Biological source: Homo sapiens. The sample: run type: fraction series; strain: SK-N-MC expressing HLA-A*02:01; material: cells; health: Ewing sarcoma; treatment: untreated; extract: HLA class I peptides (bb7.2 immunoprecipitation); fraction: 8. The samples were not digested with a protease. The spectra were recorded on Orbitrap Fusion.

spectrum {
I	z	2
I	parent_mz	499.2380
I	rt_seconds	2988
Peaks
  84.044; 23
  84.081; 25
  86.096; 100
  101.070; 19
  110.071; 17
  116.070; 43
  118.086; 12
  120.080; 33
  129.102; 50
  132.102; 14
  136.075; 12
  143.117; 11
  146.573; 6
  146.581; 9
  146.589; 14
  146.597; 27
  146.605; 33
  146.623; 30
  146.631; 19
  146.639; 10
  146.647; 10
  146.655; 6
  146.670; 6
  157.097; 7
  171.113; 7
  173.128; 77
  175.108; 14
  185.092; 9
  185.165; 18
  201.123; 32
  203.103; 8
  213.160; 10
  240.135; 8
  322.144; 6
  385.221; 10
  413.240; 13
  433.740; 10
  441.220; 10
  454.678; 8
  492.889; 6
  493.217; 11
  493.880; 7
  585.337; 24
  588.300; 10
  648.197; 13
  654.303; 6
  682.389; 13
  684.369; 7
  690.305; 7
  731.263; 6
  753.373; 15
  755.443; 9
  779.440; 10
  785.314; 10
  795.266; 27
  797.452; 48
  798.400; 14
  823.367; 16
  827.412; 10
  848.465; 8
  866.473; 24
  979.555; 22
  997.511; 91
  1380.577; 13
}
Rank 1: IVDGQYM(+15.99)GV
Estimated confidence: very strong, 98%
Molecular formula: C43H68N10O15S
Intensity explained: 21%
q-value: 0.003
Organism: Homo sapiens
Precursor neutral mass: 996.461 Da
Residues whose order the peaks leave open: I1-V2, D3-Y6
What each peak is:
mz,ion
118.086,y1
175.108,y2
322.144,y3
785.314,y7
213.160,b2
823.367,b7
157.097,y2-H2O
185.165,a2
84.044,immonium Q-NH3
86.096,immonium L/I
101.070,immonium Q
136.075,immonium Y
Probable co-eluting peptide: TVIRDPPSI [z=2] - y1 132.102, b2 201.123, y4 413.240, b5 585.337, b6 682.389, y6 684.369, b7 779.440, y7 797.452, b8 866.473